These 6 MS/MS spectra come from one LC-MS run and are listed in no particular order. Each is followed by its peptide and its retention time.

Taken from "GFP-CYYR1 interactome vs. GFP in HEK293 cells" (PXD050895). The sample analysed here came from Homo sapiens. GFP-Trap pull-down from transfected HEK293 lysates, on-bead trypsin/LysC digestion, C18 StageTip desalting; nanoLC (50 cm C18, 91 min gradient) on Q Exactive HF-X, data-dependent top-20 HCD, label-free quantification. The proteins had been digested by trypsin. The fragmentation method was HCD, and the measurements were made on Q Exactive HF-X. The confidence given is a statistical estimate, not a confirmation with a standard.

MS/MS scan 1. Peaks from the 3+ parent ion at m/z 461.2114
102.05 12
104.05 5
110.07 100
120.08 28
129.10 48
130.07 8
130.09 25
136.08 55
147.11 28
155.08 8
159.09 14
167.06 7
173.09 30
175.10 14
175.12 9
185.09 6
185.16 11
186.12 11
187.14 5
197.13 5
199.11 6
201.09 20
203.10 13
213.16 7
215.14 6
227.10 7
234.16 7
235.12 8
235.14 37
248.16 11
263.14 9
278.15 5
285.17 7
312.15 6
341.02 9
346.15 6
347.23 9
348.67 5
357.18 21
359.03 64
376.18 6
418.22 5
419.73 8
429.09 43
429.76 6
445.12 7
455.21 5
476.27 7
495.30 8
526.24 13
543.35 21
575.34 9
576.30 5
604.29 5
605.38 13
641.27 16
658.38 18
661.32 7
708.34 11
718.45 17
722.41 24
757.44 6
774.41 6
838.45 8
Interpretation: NRFWHDTCFR
Confidence in the match: probable
Interpreted peaks:
102.05 12 unknown
104.05 5 unknown
110.07 100 imm H
120.08 28 imm F
129.10 48 unknown
130.07 8 unknown
130.09 25 unknown
136.08 55 unknown
147.11 28 unknown
155.08 8 unknown
159.09 14 imm W
167.06 7 unknown
173.09 30 unknown
175.10 14 unknown
175.12 9 y1
185.09 6 unknown
185.16 11 unknown
186.12 11 unknown
187.14 5 unknown
197.13 5 unknown
199.11 6 unknown
201.09 20 unknown
203.10 13 unknown
213.16 7 unknown
215.14 6 unknown
227.10 7 unknown
234.16 7 unknown
235.12 8 unknown
235.14 37 unknown
248.16 11 unknown
263.14 9 unknown
278.15 5 unknown
285.17 7 unknown
312.15 6 unknown
341.02 9 unknown
346.15 6 unknown
347.23 9 unknown
348.67 5 unknown
357.18 21 unknown
359.03 64 unknown
376.18 6 unknown
418.22 5 b3
419.73 8 unknown
429.09 43 unknown
429.76 6 unknown
445.12 7 unknown
455.21 5 precursor-H2O 3+
476.27 7 unknown
495.30 8 unknown
526.24 13 y4
543.35 21 unknown
575.34 9 unknown
576.30 5 a4
604.29 5 b4
605.38 13 unknown
641.27 16 y5
658.38 18 unknown
661.32 7 unknown
708.34 11 unknown
718.45 17 unknown
722.41 24 unknown
757.44 6 unknown
774.41 6 unknown
838.45 8 unknown
Recorded at 37.2 min

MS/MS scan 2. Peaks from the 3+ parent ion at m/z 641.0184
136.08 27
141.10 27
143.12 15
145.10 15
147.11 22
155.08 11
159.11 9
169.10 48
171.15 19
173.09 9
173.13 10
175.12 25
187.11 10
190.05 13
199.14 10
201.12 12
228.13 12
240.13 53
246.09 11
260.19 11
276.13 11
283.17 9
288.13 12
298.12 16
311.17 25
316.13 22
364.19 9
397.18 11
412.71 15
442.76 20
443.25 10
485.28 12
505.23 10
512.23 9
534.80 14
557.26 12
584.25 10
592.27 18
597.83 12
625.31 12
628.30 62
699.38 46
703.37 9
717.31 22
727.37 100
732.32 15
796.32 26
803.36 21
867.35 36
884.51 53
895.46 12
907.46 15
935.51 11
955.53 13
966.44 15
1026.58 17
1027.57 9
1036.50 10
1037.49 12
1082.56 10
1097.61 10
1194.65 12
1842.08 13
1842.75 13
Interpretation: REEAAAVPAAAPDDLALLK
Confidence in the match: confident
Interpreted peaks:
136.08 27 unknown
141.10 27 unknown
143.12 15 unknown
145.10 15 unknown
147.11 22 y1
155.08 11 unknown
159.11 9 unknown
169.10 48 unknown
171.15 19 unknown
173.09 9 unknown
173.13 10 unknown
175.12 25 unknown
187.11 10 unknown
190.05 13 unknown
199.14 10 unknown
201.12 12 unknown
228.13 12 unknown
240.13 53 internal-PAA
246.09 11 unknown
260.19 11 y2
276.13 11 unknown
283.17 9 unknown
288.13 12 unknown
298.12 16 unknown
311.17 25 internal-PAAA
316.13 22 unknown
364.19 9 b7 2+
397.18 11 b3-H2O
412.71 15 b8 2+
442.76 20 y8 2+
443.25 10 unknown
485.28 12 unknown
505.23 10 unknown
512.23 9 internal-PDDLA
534.80 14 unknown
557.26 12 b5
584.25 10 unknown
592.27 18 unknown
597.83 12 y12 2+
625.31 12 b13 2+
628.30 62 b6
699.38 46 a7
703.37 9 unknown
717.31 22 unknown
727.37 100 b7
732.32 15 unknown
796.32 26 unknown
803.36 21 unknown
867.35 36 unknown
884.51 53 y8
895.46 12 b9
907.46 15 unknown
935.51 11 unknown
955.53 13 y9
966.44 15 unknown
1026.58 17 y10
1027.57 9 unknown
1036.50 10 unknown
1037.49 12 unknown
1082.56 10 unknown
1097.61 10 y11
1194.65 12 y12
1842.08 13 unknown
1842.75 13 unknown
Recorded at 63.0 min

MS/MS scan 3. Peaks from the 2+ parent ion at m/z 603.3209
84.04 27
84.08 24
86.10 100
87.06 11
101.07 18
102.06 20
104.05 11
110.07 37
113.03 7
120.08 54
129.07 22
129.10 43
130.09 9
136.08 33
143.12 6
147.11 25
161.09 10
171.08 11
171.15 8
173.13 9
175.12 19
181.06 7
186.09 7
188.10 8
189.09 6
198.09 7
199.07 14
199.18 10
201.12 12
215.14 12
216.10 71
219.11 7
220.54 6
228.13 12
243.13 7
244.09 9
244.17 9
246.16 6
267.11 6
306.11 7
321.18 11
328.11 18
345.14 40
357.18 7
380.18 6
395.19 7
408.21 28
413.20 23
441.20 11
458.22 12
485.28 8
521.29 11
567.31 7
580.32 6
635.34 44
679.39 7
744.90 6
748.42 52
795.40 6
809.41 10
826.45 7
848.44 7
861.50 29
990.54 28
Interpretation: TNELINISSSK
Confidence in the match: confident
Interpreted peaks:
84.04 27 imm E-H2O
84.08 24 imm K-NH3
86.10 100 imm L/I
87.06 11 imm N
101.07 18 unknown
102.06 20 imm E
104.05 11 unknown
110.07 37 unknown
113.03 7 unknown
120.08 54 unknown
129.07 22 unknown
129.10 43 y1-H2O
130.09 9 y1-NH3
136.08 33 unknown
143.12 6 unknown
147.11 25 y1
161.09 10 unknown
171.08 11 unknown
171.15 8 unknown
173.13 9 internal-IS-CO
175.12 19 unknown
181.06 7 unknown
186.09 7 unknown
188.10 8 a2
189.09 6 unknown
198.09 7 b2-H2O
199.07 14 b2-NH3
199.18 10 unknown
201.12 12 internal-IS
215.14 12 internal-EL-CO
216.10 71 b2
219.11 7 unknown
220.54 6 unknown
228.13 12 internal-IN
243.13 7 internal-EL
244.09 9 internal-NE
244.17 9 unknown
246.16 6 unknown
267.11 6 unknown
306.11 7 unknown
321.18 11 y3
328.11 18 b3-NH3
345.14 40 b3
357.18 7 internal-NEL
380.18 6 unknown
395.19 7 unknown
408.21 28 y4
413.20 23 unknown
441.20 11 b4-NH3
458.22 12 b4
485.28 8 unknown
521.29 11 y5
567.31 7 unknown
580.32 6 unknown
635.34 44 y6
679.39 7 unknown
744.90 6 unknown
748.42 52 y7
795.40 6 unknown
809.41 10 unknown
826.45 7 unknown
848.44 7 unknown
861.50 29 y8
990.54 28 y9
Recorded at 44.8 min

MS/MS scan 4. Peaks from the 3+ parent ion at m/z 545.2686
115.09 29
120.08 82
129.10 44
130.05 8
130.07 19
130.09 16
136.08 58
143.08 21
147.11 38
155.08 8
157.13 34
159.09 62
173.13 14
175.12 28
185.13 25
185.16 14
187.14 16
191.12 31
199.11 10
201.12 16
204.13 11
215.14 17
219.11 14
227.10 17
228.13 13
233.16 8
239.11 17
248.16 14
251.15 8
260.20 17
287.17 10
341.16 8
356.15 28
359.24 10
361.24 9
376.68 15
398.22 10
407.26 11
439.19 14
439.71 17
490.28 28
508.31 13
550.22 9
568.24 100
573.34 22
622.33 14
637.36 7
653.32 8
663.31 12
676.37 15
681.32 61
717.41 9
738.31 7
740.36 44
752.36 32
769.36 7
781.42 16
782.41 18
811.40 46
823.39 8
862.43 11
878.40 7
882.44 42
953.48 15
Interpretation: HTEAEIAAACETFLK
Confidence in the match: confident
Interpreted peaks:
115.09 29 internal-AA-CO
120.08 82 imm F
129.10 44 y1-H2O
130.05 8 unknown
130.07 19 unknown
130.09 16 y1-NH3
136.08 58 unknown
143.08 21 internal-AA
147.11 38 y1
155.08 8 unknown
157.13 34 internal-IA-CO
159.09 62 unknown
173.13 14 unknown
175.12 28 unknown
185.13 25 internal-IA
185.16 14 unknown
187.14 16 unknown
191.12 31 unknown
199.11 10 unknown
201.12 16 unknown
204.13 11 y3 2+
215.14 17 unknown
219.11 14 unknown
227.10 17 unknown
228.13 13 unknown
233.16 8 unknown
239.11 17 b2
248.16 14 unknown
251.15 8 unknown
260.20 17 y2
287.17 10 unknown
341.16 8 b6 2+
356.15 28 unknown
359.24 10 unknown
361.24 9 unknown
376.68 15 b7 2+
398.22 10 unknown
407.26 11 y3
439.19 14 b4
439.71 17 unknown
490.28 28 unknown
508.31 13 y4
550.22 9 b5-H2O
568.24 100 b5
573.34 22 unknown
622.33 14 unknown
637.36 7 y5
653.32 8 a6
663.31 12 b6-H2O
676.37 15 unknown
681.32 61 b6
717.41 9 unknown
738.31 7 unknown
740.36 44 y6
752.36 32 b7
769.36 7 unknown
781.42 16 unknown
782.41 18 unknown
811.40 46 y7
823.39 8 b8
862.43 11 unknown
878.40 7 unknown
882.44 42 y8
953.48 15 y9
Recorded at 71.1 min

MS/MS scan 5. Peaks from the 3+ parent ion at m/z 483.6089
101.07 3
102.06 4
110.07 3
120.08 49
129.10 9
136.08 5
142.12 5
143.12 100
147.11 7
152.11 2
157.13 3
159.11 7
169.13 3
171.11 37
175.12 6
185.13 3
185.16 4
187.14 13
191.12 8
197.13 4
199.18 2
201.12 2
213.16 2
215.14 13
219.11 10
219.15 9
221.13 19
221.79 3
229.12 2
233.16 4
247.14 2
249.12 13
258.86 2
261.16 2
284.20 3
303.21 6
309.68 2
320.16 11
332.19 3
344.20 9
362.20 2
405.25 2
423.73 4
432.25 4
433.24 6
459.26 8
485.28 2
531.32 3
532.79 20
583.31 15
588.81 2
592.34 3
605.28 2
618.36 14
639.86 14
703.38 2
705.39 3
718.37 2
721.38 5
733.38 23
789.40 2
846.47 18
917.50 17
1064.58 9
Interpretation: AVLTFALDSVERK
Confidence in the match: confident
Interpreted peaks:
101.07 3 unknown
102.06 4 imm E
110.07 3 unknown
120.08 49 imm F
129.10 9 y1-H2O
136.08 5 unknown
142.12 5 unknown
143.12 100 a2
147.11 7 y1
152.11 2 y2 2+
157.13 3 internal-AL-CO
159.11 7 unknown
169.13 3 unknown
171.11 37 b2
175.12 6 unknown
185.13 3 internal-AL
185.16 4 internal-VL-CO
187.14 13 internal-LT-CO
191.12 8 internal-FA-CO
197.13 4 internal-LT-H2O
199.18 2 unknown
201.12 2 internal-LD-CO
213.16 2 internal-VL
215.14 13 internal-LT
219.11 10 internal-FA
219.15 9 unknown
221.13 19 internal-TF-CO
221.79 3 unknown
229.12 2 internal-LD
233.16 4 unknown
247.14 2 unknown
249.12 13 internal-TF
258.86 2 unknown
261.16 2 unknown
284.20 3 b3
303.21 6 y2
309.68 2 y5 2+
320.16 11 internal-TFA
332.19 3 unknown
344.20 9 internal-LTF-H2O
362.20 2 internal-LTF
405.25 2 unknown
423.73 4 y7 2+
432.25 4 y3
433.24 6 internal-LTFA
459.26 8 y8 2+
485.28 2 unknown
531.32 3 y4
532.79 20 y9 2+
583.31 15 y10 2+
588.81 2 unknown
592.34 3 unknown
605.28 2 unknown
618.36 14 y5
639.86 14 y11 2+
703.38 2 unknown
705.39 3 unknown
718.37 2 unknown
721.38 5 unknown
733.38 23 y6
789.40 2 unknown
846.47 18 y7
917.50 17 y8
1064.58 9 y9
Recorded at 61.6 min

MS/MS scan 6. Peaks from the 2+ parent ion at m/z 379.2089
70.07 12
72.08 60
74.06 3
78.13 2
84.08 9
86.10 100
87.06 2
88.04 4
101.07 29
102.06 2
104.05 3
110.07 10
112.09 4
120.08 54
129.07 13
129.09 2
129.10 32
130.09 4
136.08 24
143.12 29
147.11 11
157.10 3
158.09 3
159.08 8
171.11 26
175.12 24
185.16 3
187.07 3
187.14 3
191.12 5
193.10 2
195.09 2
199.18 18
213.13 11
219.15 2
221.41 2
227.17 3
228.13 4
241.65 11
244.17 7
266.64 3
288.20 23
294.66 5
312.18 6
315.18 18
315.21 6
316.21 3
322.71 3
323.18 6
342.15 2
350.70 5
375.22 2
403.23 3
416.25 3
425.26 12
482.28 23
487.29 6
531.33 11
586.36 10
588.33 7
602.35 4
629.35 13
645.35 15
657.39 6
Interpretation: GAFGHLR
Confidence in the match: confident
Interpreted peaks:
70.07 12 unknown
72.08 60 unknown
74.06 3 unknown
78.13 2 unknown
84.08 9 unknown
86.10 100 imm L/I
87.06 2 unknown
88.04 4 unknown
101.07 29 a2
102.06 2 unknown
104.05 3 unknown
110.07 10 imm H
112.09 4 imm R-NH3
120.08 54 imm F
129.07 13 b2
129.09 2 unknown
129.10 32 unknown
130.09 4 unknown
136.08 24 unknown
143.12 29 unknown
147.11 11 unknown
157.10 3 unknown
158.09 3 y1-NH3
159.08 8 unknown
171.11 26 unknown
175.12 24 y1
185.16 3 unknown
187.07 3 unknown
187.14 3 unknown
191.12 5 unknown
193.10 2 unknown
195.09 2 internal-GH
199.18 18 unknown
213.13 11 unknown
219.15 2 unknown
221.41 2 unknown
227.17 3 unknown
228.13 4 unknown
241.65 11 y4 2+
244.17 7 unknown
266.64 3 unknown
288.20 23 y2
294.66 5 unknown
312.18 6 unknown
315.18 18 y5 2+
315.21 6 unknown
316.21 3 unknown
322.71 3 unknown
323.18 6 unknown
342.15 2 internal-FGH
350.70 5 y6 2+
375.22 2 unknown
403.23 3 unknown
416.25 3 unknown
425.26 12 y3
482.28 23 y4
487.29 6 unknown
531.33 11 unknown
586.36 10 unknown
588.33 7 unknown
602.35 4 unknown
629.35 13 y5
645.35 15 unknown
657.39 6 unknown
Apparently also in the isolation window: VAVATPAK (2+, m/z 378.73): y1 147.11, b2 171.11, y4 416.25, y5 487.29, y6 586.36, y7 657.39
Recorded at 23.3 min